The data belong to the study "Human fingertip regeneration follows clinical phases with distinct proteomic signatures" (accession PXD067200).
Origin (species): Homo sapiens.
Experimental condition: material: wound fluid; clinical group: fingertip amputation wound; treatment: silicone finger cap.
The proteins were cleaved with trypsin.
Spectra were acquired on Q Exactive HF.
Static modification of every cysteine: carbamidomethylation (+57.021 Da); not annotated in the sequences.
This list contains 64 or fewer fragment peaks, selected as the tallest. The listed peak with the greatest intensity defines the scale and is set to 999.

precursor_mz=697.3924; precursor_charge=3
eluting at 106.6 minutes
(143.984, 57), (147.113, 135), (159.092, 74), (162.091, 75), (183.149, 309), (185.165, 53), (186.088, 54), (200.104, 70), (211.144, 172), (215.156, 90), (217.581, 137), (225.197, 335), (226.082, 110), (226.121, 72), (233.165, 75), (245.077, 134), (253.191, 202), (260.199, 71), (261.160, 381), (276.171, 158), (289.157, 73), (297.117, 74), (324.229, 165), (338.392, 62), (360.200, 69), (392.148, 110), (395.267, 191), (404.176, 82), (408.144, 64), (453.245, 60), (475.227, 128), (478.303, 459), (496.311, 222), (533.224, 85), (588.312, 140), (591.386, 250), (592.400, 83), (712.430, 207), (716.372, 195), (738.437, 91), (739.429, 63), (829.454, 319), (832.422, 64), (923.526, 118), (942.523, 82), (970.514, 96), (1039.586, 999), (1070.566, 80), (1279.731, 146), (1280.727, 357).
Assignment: (+26)-IIAATIENAQPILQIDNAR
Probability correct: 0.90
Other contenders: -
Share of listed intensity explained: 58%
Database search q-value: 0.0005
From protein: Keratin, type I cytoskeletal 16 (KRT16, P08779)
Protein positions: 178-196
Taxon: Homo sapiens
Order not fixed by the main ion series: I1-I2, I6-E7, N8-A9, P11-I12, N17-R19
Marked peaks:
mz,ion
183.149,int. PI-CO
186.088,int. NA
200.104,int. AQ
211.144,int. PI
225.197,a2
226.121,int. QP
253.191,b2
324.229,b3
360.200,y3
395.267,b4
475.227,y4
478.303,b5-H2O
496.311,b5
588.312,y5
591.386,b6-H2O
716.372,y6
738.437,b7
829.454,y7
923.526,b9
1039.586,y9